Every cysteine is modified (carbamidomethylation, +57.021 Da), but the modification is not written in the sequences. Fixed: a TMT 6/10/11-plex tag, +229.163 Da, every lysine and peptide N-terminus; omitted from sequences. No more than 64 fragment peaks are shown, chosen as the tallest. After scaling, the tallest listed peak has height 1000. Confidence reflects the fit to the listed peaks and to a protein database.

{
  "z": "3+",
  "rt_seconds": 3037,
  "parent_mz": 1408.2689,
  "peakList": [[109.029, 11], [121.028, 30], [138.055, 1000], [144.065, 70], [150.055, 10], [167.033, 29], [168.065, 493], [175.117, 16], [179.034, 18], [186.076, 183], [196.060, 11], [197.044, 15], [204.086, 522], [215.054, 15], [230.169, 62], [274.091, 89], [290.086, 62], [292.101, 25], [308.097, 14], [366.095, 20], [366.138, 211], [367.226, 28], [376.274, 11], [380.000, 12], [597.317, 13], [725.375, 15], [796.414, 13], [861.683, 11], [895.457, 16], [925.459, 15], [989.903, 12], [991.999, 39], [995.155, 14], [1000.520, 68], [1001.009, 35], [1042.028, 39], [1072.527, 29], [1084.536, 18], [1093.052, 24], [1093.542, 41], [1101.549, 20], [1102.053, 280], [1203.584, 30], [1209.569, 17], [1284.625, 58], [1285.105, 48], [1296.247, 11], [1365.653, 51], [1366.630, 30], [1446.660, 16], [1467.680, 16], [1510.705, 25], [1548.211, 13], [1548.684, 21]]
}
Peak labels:
138.055,ox HexNAc fragment
144.065,ox HexNAc fragment
168.065,ox HexNAc-2H2O
186.076,ox HexNAc-H2O
204.086,ox HexNAc
230.169,cleaved tag
274.091,ox NeuAc-H2O
290.086,ox NeuGc-H2O
292.101,ox NeuAc
308.097,ox NeuGc
366.138,ox HexHexNAc
367.226,b1
376.274,y1
597.317,b3
725.375,b4
796.414,b5
925.459,b6
1000.520,Y0^2+
1072.527,b7
1102.053,Y1^2+
1203.584,Y2^2+
1209.569,b8
1284.625,Y3^2+
1365.653,Y4^2+
1446.660,Y5^2+
1510.705,b11
Best candidate: HTEQAEFHVSDN[Glycan:HexNAc4Hex5NeuAc1NeuGc1]K with an M+2 precursor (probable)
Modifications: an N-glycan of composition HexNAc4Hex5NeuAc1NeuGc1 on N12 | Explained intensity: 85% | Backbone bonds with an ion: 9 of 12 | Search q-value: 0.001

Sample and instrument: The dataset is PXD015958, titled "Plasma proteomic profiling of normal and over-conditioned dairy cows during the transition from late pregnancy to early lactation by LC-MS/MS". organism=Bos taurus. Sample conditions: strain: Holstein; material: blood plasma. Proteins were subjected to digestion with trypsin. Source instrument: Q Exactive Plus.